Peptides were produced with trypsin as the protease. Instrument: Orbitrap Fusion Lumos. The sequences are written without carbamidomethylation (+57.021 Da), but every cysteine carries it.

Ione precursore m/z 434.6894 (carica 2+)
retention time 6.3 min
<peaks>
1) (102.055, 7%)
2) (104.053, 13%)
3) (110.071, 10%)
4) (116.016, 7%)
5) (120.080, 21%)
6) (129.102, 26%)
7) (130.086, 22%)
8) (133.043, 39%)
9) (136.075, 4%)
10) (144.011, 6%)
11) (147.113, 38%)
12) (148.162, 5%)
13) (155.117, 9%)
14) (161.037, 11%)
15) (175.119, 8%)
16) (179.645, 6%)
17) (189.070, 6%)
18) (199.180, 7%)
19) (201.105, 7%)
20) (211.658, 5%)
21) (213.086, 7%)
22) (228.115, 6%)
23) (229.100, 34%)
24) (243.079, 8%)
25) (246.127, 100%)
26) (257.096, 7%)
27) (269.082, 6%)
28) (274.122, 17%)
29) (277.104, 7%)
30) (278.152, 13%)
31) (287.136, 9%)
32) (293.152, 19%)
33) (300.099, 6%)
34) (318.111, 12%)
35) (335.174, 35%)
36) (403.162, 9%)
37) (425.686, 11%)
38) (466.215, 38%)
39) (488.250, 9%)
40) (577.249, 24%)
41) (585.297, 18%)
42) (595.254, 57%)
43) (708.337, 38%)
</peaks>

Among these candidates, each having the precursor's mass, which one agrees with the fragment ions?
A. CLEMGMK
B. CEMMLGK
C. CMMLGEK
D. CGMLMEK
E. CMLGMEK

Best fit: A
In terms of matched b and y ions, the counts are 8 for A, 2 for B, 2 for C, 2 for D and 2 for E.

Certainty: 0.99
Marked peaks: 246.127: a2+ | 595.254: y5+ | 133.043: a1+ | 147.113: y1+ | 466.215: y4+ | 708.337: y6+ | 335.174: y3+ | 129.102: y1-H2O+ | 577.249: y5-H2O+ | 130.086: y1-NH3+ | 274.122: b2+ | 278.152: y2+ | 104.053: immonium M | 318.111: internal-EMG | 425.686: p-H2O++ | 403.162: b3+ | 102.055: immonium E | 189.070: internal-MG | 300.099: internal-EMG-H2O